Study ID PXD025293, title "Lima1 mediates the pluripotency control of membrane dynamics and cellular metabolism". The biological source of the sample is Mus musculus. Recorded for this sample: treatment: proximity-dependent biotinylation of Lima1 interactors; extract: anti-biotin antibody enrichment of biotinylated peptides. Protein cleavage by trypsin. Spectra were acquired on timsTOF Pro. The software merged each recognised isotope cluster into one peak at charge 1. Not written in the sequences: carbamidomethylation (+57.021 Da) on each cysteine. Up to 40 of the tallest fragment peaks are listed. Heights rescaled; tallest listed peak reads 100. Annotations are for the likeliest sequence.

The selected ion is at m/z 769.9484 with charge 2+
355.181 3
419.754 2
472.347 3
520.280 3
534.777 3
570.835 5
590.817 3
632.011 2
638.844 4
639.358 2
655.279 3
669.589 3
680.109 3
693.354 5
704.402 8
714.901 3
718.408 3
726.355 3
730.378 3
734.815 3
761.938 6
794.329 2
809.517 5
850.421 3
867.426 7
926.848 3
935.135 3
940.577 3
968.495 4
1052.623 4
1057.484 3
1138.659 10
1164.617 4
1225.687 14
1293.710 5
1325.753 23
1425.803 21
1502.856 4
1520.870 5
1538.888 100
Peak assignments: y4 472.347 | y7 809.517 | y11 1138.659 | y12 1225.687 | y14 1425.803 | b8 730.378 | b9 867.426 | b10 968.495 | b12^2 590.817 | b13 1293.710 | y14-18^2 704.402 | b13-17^2 638.844 | precursor 1538.888
Interpretation: LTVSSGGQHTVLLVK - 99%
PTMs: none
Formula: C68H119N19O21
Monoisotopic mass: 1537.8828 Da
Precursor mass error: -0.4 ppm
Matched intensity: 63%
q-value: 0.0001
Source protein: Regulator of chromosome condensation (Rcc1, Q8VE37)
Residues the ladder does not order: T2-V3, S5-Q8, V14-K15